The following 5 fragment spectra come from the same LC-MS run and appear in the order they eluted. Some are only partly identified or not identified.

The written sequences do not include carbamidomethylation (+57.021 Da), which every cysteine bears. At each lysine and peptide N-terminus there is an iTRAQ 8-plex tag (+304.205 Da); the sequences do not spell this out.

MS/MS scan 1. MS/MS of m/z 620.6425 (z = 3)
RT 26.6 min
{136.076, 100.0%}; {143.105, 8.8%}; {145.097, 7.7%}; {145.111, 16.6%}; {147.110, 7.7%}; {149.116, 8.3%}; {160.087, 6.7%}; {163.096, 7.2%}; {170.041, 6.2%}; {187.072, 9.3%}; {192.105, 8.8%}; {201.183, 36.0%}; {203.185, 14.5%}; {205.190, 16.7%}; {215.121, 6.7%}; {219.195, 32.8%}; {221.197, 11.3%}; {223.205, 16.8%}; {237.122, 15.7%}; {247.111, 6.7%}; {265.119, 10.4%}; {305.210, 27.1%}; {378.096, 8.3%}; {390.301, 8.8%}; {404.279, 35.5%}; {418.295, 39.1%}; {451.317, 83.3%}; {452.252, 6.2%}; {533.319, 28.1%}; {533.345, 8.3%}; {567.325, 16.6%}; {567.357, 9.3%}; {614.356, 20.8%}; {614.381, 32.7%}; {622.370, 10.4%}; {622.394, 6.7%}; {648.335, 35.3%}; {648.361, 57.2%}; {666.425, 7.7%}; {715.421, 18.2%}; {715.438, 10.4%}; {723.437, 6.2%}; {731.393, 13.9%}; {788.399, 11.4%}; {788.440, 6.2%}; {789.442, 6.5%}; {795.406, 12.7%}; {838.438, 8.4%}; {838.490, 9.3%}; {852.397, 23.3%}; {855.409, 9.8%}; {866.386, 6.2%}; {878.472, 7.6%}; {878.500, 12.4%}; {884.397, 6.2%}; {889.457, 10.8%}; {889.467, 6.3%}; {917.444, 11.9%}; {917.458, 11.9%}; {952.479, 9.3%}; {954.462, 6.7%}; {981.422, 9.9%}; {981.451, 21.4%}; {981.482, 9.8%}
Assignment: unassigned
Observed mass: 1858.906 Da

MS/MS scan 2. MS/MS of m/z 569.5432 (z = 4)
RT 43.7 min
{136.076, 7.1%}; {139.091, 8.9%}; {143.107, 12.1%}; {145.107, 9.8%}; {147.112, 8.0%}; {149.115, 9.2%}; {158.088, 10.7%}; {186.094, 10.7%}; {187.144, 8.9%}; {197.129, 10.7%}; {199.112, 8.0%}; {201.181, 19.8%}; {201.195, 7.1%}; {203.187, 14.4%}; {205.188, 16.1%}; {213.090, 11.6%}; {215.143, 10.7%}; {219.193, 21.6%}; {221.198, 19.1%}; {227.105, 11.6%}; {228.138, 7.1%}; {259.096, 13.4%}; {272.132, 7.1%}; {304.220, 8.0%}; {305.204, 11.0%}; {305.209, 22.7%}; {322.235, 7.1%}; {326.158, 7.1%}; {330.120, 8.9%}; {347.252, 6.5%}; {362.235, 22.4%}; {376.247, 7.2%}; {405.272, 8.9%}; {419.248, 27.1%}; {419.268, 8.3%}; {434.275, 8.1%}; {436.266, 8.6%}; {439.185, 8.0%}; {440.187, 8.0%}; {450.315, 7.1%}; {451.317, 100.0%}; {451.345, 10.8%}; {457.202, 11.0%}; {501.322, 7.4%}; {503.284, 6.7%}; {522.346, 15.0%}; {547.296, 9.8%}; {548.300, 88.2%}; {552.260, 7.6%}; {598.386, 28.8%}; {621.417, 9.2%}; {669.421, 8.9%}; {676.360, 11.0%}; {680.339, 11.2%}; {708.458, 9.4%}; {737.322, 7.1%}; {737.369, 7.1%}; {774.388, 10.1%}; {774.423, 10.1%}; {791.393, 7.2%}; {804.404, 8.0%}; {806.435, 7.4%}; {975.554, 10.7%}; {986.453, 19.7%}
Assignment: no reliable match
Observed mass: 2274.144 Da

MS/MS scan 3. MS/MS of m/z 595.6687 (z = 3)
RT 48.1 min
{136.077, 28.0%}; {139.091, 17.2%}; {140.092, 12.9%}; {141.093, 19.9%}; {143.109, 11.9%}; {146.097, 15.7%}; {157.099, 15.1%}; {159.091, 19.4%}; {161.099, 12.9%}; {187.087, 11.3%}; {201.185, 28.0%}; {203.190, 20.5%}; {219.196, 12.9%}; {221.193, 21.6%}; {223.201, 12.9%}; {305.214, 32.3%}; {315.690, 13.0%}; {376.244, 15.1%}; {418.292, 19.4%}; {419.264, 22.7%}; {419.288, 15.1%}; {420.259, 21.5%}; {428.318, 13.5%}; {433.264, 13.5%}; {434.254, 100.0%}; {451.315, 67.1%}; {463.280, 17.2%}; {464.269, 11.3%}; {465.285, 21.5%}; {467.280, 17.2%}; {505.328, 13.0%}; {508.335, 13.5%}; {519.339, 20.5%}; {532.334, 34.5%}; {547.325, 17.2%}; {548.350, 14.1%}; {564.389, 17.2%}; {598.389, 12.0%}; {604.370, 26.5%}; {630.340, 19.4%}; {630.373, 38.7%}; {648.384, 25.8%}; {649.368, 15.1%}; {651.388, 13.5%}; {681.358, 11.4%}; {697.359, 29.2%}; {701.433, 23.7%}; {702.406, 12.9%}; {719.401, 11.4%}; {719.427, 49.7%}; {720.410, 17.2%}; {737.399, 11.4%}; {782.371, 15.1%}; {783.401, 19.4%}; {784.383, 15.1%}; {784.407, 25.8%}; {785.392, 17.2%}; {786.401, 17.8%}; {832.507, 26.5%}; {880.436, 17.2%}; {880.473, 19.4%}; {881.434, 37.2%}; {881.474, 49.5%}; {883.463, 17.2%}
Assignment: unassigned
Observed mass: 1783.984 Da

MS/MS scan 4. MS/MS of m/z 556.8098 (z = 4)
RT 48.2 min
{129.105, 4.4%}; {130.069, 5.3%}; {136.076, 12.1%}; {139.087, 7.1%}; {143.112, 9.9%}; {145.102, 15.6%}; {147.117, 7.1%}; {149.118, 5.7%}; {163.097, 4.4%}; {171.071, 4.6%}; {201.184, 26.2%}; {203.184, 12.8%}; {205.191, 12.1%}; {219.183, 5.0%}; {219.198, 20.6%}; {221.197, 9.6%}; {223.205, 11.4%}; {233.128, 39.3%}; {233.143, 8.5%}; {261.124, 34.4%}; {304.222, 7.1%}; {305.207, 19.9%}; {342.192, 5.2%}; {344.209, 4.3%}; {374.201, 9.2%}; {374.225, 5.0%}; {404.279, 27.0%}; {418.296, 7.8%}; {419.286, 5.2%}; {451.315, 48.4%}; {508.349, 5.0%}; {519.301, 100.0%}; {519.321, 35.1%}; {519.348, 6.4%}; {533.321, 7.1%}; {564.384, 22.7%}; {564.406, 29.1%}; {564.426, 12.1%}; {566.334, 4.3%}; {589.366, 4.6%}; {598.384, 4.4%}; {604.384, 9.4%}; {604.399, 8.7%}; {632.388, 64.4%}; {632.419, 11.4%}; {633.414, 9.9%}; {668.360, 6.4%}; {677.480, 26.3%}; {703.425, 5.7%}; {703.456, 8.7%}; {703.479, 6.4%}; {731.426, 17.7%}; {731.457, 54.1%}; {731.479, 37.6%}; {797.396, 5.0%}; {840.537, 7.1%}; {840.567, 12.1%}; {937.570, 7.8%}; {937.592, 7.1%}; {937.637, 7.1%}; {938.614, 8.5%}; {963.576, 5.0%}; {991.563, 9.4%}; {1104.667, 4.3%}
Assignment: no peptide assigned
Observed mass: 2223.210 Da

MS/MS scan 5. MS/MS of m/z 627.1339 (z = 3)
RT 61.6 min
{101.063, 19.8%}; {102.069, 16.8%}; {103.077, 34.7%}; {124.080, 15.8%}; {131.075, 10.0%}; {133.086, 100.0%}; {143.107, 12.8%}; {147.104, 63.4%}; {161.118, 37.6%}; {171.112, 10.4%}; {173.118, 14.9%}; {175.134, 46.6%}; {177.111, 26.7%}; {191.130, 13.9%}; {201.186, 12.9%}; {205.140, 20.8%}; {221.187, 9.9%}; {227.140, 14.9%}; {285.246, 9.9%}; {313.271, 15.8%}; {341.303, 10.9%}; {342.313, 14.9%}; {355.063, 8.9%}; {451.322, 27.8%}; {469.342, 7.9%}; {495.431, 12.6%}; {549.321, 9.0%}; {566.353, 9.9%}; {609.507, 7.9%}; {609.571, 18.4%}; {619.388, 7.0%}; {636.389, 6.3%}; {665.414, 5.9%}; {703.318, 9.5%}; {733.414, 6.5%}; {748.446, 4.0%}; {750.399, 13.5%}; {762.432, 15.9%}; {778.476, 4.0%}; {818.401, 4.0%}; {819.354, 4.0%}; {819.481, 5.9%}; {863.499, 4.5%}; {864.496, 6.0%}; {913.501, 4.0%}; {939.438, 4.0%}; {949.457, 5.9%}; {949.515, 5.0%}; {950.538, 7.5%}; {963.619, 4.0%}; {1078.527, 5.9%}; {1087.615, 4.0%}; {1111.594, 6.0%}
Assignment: unassigned
Observed mass: 1878.380 Da

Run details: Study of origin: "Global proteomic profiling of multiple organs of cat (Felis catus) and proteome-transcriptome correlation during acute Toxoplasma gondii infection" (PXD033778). Material from Felis catus was analysed. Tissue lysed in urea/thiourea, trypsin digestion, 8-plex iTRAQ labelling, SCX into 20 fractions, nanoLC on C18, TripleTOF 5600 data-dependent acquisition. Experimental condition: time: 7 days post-infection. The peptides come from proteins digested with trypsin. Run on TripleTOF 5600.